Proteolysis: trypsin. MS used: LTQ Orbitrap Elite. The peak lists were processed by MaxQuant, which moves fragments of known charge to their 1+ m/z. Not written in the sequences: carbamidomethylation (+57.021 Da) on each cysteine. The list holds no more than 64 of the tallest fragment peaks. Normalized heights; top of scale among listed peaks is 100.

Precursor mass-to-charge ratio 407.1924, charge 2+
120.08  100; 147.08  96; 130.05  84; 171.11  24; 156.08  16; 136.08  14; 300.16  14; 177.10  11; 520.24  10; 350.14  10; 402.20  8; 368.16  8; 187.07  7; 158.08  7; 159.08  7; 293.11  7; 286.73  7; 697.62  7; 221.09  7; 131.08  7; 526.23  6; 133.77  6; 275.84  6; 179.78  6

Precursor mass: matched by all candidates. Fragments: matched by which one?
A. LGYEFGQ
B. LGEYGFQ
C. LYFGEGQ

B, that is, LGEYGFQ.

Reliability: good
Ion assignments:
| m/z | ion |
|---|---|
| 120.08 | F immonium |
| 130.05 | y1-17 |
| 136.08 | Y immonium |
| 147.08 | y1 |
| 159.08 | int GE-28 |
| 171.11 | b2 |
| 187.07 | int GE |
| 221.09 | int YG |
| 293.11 | int EY |
| 300.16 | b3 |
| 368.16 | int YGF |
| 520.24 | b5 |